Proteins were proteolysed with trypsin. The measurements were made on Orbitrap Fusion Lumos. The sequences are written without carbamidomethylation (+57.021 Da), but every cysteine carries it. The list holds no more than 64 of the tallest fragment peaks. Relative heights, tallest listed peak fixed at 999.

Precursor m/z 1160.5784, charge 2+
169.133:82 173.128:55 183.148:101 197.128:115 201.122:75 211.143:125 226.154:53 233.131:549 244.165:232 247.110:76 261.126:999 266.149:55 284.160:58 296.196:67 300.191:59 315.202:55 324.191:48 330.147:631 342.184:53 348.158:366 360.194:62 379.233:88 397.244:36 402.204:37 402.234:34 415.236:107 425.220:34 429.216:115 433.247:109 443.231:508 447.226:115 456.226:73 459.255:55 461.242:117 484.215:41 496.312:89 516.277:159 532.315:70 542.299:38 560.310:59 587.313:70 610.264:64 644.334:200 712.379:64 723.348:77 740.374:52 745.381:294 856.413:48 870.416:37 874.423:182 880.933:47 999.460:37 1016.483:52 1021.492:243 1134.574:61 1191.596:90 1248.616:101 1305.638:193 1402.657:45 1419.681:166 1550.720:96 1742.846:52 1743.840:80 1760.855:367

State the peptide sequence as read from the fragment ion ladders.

Since the precursor at m/z 1160.5784 has charge 2+, its neutral mass is 2319.142 Da.

Beginning at water plus a proton (19.018), read the y ions from the C-terminus:
y2 244.165: +225.147 = a gap consistent with K + P
y3 315.202: +71.037 = A
y4 402.234: +87.032 = S
y5 459.255: +57.021 = G
y6 516.277: +57.022 = G
y7 587.313: +71.036 = A
y8 644.334: +57.021 = G
y9 745.381: +101.047 = T
y10 874.423: +129.042 = E
y11 1021.492: +147.069 = F
y12 1134.574: +113.082 = L/I
y13 1191.596: +57.022 = G
y14 1248.616: +57.020 = G
y15 1305.638: +57.022 = G
y16 1419.681: +114.043 = N
y17 1550.720: +131.039 = M
y19 1760.855: +210.135 = a gap consistent with L/I + P
Interval from the last y ion to the full peptide (MH+): 559.29 = a gap, left open

Start at 1.007 (a proton) and follow the b series from the N-terminus:
b2 261.126: +260.119 = a gap consistent with L/I + M(+15.99), or P + Y
b3 348.158: +87.032 = S
b4 461.242: +113.084 = L/I
b5 560.310: +99.068 = V

Partial sequence: [gap 260.119]SLV[gap 210.135]MNGGGLFETGAGGSA[gap 225.147]. L = Leu or Ile.

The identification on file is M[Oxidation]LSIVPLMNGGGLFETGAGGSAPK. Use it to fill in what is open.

260.119: M[Oxidation]L, 260.119 by calculation
210.135: PL, 210.137 by calculation
225.147: PK, 225.148 by calculation
Peptide mass: 2319.160 Da (calculated).

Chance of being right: 99%
Peak assignments: y2 at 244.165, y3 at 315.202, y4 at 402.234, y5 at 459.255, y6 at 516.277, y7 at 587.313, y8 at 644.334, y9 at 745.381, y10 at 874.423, y11 at 1021.492, y12 at 1134.574, y13 at 1191.596, y14 at 1248.616, y15 at 1305.638, y16 at 1419.681, y17 at 1550.720, y19 at 1760.855, y19^2 at 880.933, b2 at 261.126, b3 at 348.158, b4 at 461.242, b5 at 560.310, y2-H2O at 226.154, y10-H2O at 856.413, y16-NH3 at 1402.657, y19-H2O at 1742.846, y19-NH3 at 1743.840, b2-CH4SO at 197.128, b3-CH4SO at 284.160, b3-H2O at 330.147, b4-CH4SO at 397.244, b4-H2O at 443.231, b5-CH4SO at 496.312, b5-H2O at 542.299, a2 at 233.131, a4 at 433.247, a5 at 532.315, int(LS-CO) at 173.128, int(PL-CO) at 183.148, int(LS) at 201.122, int(PL) at 211.143, int(SIV) at 300.191, int(PLM) at 342.184, int(PLMN) at 456.226